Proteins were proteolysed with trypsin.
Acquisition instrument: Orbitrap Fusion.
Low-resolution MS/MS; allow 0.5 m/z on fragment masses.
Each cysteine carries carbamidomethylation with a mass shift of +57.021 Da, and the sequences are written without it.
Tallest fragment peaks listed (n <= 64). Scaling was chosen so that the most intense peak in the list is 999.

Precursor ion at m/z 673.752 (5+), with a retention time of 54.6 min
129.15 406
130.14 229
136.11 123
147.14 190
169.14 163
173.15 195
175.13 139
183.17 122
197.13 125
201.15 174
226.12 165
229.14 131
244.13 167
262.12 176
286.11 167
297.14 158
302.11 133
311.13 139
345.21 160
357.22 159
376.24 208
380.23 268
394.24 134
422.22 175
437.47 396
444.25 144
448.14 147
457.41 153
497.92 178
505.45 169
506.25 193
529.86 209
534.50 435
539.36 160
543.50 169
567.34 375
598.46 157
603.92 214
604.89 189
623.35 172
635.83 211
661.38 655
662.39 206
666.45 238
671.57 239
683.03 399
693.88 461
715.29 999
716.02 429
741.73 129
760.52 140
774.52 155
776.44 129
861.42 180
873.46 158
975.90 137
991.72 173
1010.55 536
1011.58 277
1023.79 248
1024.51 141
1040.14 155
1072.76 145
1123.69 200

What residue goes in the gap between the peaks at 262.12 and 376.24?
Between the peaks lies a gap of 114.12, matching asparagine (N), for which the residue mass is 114.04.

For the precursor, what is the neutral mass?
3363.724 Da, found by subtracting 1.00728 from the m/z and multiplying the difference by 5.

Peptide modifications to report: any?
Yes. Mods: oxidation on M25.

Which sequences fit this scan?
KQGPGVVTAGDIVPPAGVTVHNPDM[Oxidation]HIATLNDK
Confidence: 0.99

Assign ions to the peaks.
147.14 [y1+], 262.12 [y2+], 376.24 [y3+], 661.38 [y6+], 774.52 [y7+], 529.86 [y9++], 635.83 [y11++], 1023.79 [y19++], 683.03 [y19+++], 715.29 [y20+++], 567.34 [b6+], 666.45 [b7+], 1010.55 [b11+], 1123.69 [b12+], 244.13 [y2-H2O+], 297.14 [b3-NH3+], 394.24 [b4-NH3+], 229.14 [a2+], 539.36 [a6+], 129.15 [y1-H2O+ or b2++], 662.39 [y6+ isotope], 1011.58 [b11+ isotope]

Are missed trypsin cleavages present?
After K1; 1 in total.

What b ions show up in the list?
b6, b7, b11 and b12.

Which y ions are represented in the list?
y1, y2, y3, y6, y7, y9, y11, y19 and y20.

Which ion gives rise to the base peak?
m/z 715.29: y20+++, the last 20 residues (PPAGVTVHNPDMHIATLNDK), charge 3+.